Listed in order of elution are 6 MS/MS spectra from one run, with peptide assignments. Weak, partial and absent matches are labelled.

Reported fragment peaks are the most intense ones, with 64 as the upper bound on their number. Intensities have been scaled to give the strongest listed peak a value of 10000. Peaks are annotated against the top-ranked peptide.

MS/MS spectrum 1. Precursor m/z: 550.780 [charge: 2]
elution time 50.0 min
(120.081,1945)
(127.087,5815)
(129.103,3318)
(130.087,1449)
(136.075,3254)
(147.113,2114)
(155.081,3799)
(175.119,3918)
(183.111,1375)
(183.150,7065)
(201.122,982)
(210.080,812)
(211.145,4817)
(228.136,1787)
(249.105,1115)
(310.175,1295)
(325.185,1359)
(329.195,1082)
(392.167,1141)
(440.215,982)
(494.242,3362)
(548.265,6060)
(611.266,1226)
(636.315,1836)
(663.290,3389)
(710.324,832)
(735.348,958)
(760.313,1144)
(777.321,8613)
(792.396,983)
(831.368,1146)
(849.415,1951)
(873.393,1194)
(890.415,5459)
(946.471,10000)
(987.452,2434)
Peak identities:
175.12 → y1 +R
392.17 → y3 +GC(cam)
548.27 → y5 +GV
663.29 → y6 +N(deam)
777.32 → y7 +N
890.42 → y8 +L
987.45 → y9 +P
494.24 → y9^2
211.15 → b2 +IP
760.31 → y7-17
873.39 → y8-17
183.15 → a2
228.14 → int. LN
325.19 → int. PLN
440.22 → int. PLNN(deam)
Candidates:
* IPLNN(deam)GVGC(cam)R (99%)

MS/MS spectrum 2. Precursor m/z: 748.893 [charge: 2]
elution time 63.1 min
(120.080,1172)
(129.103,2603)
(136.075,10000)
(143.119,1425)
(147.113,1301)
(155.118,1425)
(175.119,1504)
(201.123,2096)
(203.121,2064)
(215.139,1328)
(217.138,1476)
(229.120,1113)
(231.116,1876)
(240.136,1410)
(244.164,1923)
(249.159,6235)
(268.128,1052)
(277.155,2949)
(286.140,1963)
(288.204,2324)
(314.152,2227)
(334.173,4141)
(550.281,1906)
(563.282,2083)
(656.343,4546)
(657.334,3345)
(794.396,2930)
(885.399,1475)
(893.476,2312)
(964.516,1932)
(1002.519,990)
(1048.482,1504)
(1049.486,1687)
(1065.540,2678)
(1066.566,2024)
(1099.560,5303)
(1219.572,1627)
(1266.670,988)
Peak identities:
175.12 → y1 +R
794.40 → y8
893.48 → y9 +V
964.52 → y10 +A
1065.54 → y11 +T
231.12 → b2 +VM
314.15 → b3-18
203.12 → a2
Candidates:
* VMTVTAVTTTATSGR with an M+1 precursor (90%)

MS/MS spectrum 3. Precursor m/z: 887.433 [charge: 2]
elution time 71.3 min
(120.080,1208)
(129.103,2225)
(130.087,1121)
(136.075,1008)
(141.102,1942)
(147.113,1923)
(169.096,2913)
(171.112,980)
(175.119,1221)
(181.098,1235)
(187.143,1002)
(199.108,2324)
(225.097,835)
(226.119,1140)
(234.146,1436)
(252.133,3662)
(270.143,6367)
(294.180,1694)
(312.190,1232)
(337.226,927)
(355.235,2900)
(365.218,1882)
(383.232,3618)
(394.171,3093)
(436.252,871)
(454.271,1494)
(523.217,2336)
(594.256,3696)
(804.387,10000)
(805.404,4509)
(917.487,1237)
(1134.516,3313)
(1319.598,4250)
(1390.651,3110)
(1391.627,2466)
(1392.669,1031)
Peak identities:
147.11 → y1 +K
234.15 → y2 +S
394.17 → y3 +C(cam)
523.22 → y4 +E
594.26 → y5 +A
804.39 → y7 +PL
917.49 → y8 +L
1134.52 → y10 +GC(cam)
1319.60 → y12 +GQ
1390.65 → y13 +A
169.10 → b2 +AP
270.14 → b3 +T
383.23 → b4 +I
454.27 → b5 +A
129.10 → y1-18
130.09 → y1-17
252.13 → b3-18
365.22 → b4-18
436.25 → b5-18
141.10 → a2
355.24 → a4
171.11 → int. PT-28
181.10 → int. PT-18
199.11 → int. PT
294.18 → int. PTI-18
312.19 → int. PTI
Candidates:
* APTIAGQGC(cam)LPLAEC(cam)SK with an M+1 precursor (99%)
Species: Rattus norvegicus

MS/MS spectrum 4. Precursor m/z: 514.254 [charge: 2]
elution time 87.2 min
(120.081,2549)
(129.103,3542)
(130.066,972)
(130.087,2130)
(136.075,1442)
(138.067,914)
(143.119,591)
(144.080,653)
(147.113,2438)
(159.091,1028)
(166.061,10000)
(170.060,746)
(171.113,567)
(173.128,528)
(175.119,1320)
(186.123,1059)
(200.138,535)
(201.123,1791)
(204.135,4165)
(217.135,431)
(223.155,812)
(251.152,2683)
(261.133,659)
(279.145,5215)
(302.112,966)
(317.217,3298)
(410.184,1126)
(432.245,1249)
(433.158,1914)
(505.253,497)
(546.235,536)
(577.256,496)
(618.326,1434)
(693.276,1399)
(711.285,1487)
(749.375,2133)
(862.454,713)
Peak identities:
147.11 → y1 +K
204.14 → y2 +G
317.22 → y3 +L
432.25 → y4 +D
618.33 → y5 +W
749.38 → y6 +M
862.45 → y7 +L
166.06 → b1 +(fo)-H
279.15 → b2 +L
410.18 → b3 +M
711.29 → b5 +WD
129.10 → y1-18
130.09 → y1-17
186.12 → y2-18
261.13 → b2-18
693.28 → b5-18
138.07 → a1
251.15 → a2
505.25 → p-18^2
143.12 → int. LG-28
171.11 → int. LG
302.11 → int. WD
546.24 → int. LMWD
159.09 → immonium W
Candidates:
* (fo)-HLMWDLGK (90%)
Species: Rattus norvegicus

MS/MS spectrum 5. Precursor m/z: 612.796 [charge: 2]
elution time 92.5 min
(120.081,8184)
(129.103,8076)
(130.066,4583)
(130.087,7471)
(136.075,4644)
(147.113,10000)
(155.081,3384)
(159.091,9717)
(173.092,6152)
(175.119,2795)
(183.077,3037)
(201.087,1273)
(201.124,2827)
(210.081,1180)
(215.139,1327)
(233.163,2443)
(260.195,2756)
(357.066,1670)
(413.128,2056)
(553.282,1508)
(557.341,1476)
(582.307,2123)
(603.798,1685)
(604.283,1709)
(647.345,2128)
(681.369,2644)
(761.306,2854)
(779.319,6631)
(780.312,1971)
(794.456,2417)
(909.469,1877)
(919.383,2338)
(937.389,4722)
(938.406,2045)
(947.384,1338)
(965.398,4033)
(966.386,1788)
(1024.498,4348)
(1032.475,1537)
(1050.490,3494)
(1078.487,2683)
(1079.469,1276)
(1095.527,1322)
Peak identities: -
Candidates: no reliable match

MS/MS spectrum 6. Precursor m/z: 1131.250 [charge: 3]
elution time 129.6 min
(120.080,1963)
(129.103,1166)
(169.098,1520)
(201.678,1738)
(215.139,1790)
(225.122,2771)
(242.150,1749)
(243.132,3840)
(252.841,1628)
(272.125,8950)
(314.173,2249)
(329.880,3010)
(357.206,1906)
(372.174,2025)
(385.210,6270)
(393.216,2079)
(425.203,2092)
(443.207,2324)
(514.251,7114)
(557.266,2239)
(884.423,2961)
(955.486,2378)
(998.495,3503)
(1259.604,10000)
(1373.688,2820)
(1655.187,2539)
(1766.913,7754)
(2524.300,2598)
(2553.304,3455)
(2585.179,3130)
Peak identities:
1259.60 → y12
1766.91 → y17
272.13 → b3 +AAE
385.21 → b4 +L
514.25 → b5 +E
884.42 → b8 +IQE
955.49 → b9 +A
129.10 → y1-18
1373.69 → y26-18^2
169.10 → int. PA
215.14 → int. EL-28
225.12 → int. EL-18
242.15 → int. IQ
243.13 → int. EL
314.17 → int. AEL
372.17 → int. ELE
Candidates:
* AAELEIQEALGQLEEPALLISC(cam)AGATDHLLSK with an M+1 precursor (55%)

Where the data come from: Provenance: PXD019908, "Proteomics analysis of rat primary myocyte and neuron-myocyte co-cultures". The sample was prepared from Rattus norvegicus. Cell lysates run briefly into SDS-PAGE, in-gel reduction, alkylation and trypsin digestion; nanoLC on 50 cm C18 column with 2 h gradient, Q Exactive label-free DDA. Conditions of this sample: material: neonatal cardiomyocyte and sympathetic neuron co-culture cells; treatment: co-culture with sympathetic stellate neurons. Digestion: trypsin. MS instrument: Q Exactive.